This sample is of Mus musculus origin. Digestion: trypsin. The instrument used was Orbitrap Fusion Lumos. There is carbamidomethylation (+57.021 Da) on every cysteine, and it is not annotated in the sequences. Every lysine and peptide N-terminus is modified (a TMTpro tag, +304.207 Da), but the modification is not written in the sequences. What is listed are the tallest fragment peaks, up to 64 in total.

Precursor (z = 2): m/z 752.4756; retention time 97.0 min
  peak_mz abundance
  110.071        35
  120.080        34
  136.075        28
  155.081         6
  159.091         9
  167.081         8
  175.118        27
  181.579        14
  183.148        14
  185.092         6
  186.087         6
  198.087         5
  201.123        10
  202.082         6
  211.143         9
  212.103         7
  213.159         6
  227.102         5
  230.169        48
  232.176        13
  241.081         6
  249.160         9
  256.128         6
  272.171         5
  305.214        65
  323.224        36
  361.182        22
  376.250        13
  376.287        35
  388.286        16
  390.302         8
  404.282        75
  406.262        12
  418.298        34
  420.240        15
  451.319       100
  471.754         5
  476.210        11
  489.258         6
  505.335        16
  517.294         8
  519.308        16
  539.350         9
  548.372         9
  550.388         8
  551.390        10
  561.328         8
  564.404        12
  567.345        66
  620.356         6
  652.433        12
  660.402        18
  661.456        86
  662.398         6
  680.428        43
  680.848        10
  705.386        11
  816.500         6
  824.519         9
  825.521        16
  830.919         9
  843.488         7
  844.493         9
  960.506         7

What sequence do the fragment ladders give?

The precursor m/z of 752.4756 at charge 2+ translates to a neutral mass of 1502.937 Da.

The y series goes from the C-terminus, and its starting value is water plus a proton (19.018):
y1 451.319: +432.301 = K(+304.21)
y2 564.404: +113.085 = L/I
y3 661.456: +97.052 = P
y4 824.519: +163.063 = Y
Subtracting the last y ion from MH+: 679.42 = a gap, not read here

Start at 1.007 (a proton) and follow the b series from the N-terminus:
b1 404.282: +403.275 = V with the terminal +304.21
b2 567.345: +163.063 = Y
b3 680.428: +113.083 = L/I
b4 843.488: +163.060 = Y
Spacing between the final b ion and MH+ minus water: 642.45 = a gap, not read here

The matching sequence is VYIYPLK, which has a calculated mass of 1502.936 Da. Caveat: nothing in these steps tells L from I.

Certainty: 0.98
What each peak is:
451.319 → y1
564.404 → y2
661.456 → y3
824.519 → y4
404.282 → b1
567.345 → b2
680.428 → b3
843.488 → b4
376.287 → a1
539.350 → a2
652.433 → a3
183.148 → internal PL-CO
211.143 → internal PL
136.075 → imm. Y
305.214 → cleaved tag